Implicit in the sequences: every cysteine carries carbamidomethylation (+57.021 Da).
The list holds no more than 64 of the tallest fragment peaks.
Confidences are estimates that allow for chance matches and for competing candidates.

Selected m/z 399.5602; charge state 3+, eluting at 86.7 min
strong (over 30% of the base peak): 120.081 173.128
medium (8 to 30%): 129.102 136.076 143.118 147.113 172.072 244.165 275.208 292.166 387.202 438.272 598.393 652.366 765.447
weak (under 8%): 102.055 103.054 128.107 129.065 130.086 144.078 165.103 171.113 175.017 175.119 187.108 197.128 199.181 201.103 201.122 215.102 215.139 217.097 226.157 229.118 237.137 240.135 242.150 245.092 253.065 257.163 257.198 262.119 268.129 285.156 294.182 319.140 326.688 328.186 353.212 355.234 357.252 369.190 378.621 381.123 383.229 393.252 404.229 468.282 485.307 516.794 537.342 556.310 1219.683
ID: FNGLLDVYKK
Assignment confidence: 50%
Not ruled out: FNGLIDVYKK 50%
Mass alone cannot separate the I and L versions.
Peak annotations, assuming the first: 120.081 [imm. F], 129.102 [y1-H2O], 130.086 [y1-NH3], 136.076 [imm. Y], 143.118 [internal-GL-CO], 144.078 [internal-NG-CO], 147.113 [y1], 171.113 [internal-GL], 172.072 [internal-NG], 187.108 [internal-DV-CO], 201.122 [internal-LD-CO], 215.102 [internal-DV], 229.118 [internal-LD], 245.092 [b2-NH3], 257.198 [y2-H2O], 262.119 [b2], 275.208 [y2], 285.156 [internal-NGL], 292.166 [internal-YK], 319.140 [b3], 326.688 [y5++], 328.186 [internal-LDV], 383.229 [y6++], 438.272 [y3], 468.282 [y8++], 516.794 [y9-NH3++], 537.342 [y4], 652.366 [y5], 765.447 [y6]

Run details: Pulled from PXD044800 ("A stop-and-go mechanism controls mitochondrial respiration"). The sample was sourced from Saccharomyces cerevisiae. Recorded for this sample: material: mitochondria. Protein cleavage by trypsin. MS/MS acquired on Orbitrap Exploris 480.